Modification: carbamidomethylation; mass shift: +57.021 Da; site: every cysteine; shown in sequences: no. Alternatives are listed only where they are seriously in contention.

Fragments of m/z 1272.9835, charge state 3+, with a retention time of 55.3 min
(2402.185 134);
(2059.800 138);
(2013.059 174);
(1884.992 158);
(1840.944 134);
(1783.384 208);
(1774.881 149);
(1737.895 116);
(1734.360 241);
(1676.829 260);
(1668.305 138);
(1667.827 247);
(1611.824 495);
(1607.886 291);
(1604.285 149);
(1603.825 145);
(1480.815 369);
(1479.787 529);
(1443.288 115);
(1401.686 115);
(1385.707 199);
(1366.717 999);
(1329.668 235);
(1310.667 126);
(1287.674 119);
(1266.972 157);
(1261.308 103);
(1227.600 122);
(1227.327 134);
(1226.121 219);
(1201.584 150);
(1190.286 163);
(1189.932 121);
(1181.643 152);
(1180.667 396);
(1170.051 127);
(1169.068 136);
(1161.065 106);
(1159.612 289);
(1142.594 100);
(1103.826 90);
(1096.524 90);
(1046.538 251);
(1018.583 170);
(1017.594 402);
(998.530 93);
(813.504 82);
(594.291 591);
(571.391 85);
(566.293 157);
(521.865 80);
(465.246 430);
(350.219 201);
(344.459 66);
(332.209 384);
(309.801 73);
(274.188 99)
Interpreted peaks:
ion	m/z
y2	274.19
y5	571.39
y7	813.50
y9	1017.59
y10	1180.67
y12	1366.72
y13	1479.79
y14	1607.89
y23^2	1385.71
y27^2	1611.82
y30^2	1783.38
b3	350.22
b4	465.25
b5	594.29
b9	1046.54
b10	1159.61
b19^2	1169.07
y28-NH3^2	1667.83
y30-NH3^2	1774.88
b3-H2O	332.21
b10-NH3	1142.59
b18-NH3^2	1096.52
a5	566.29
precursor-NH3^3	1266.97
Sequence: HLVDEPQNLIKQNCDQFEKLGEYGFQNALIVR with an M+1 precursor - 55%; else HLVDEPQNLIKQNCDQ(deam)FEKLGEYGFQNALIVR - 20%; else HLVDEPQNLIKQN(deam)CDQFEKLGEYGFQNALIVR - 5%
Neutral mass: 3815.929 Da (M+1 peak)

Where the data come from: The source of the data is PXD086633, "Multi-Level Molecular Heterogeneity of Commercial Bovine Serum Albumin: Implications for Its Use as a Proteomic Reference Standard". The sample material stems from Bos taurus. Recorded for this sample: material: commercial serum albumin preparation; commercial source: Amersham/GE Healthcare; extract: reduced, carbamidomethylated, trypsin digest. Enzyme: trypsin. Acquisition: HCD on Q Exactive.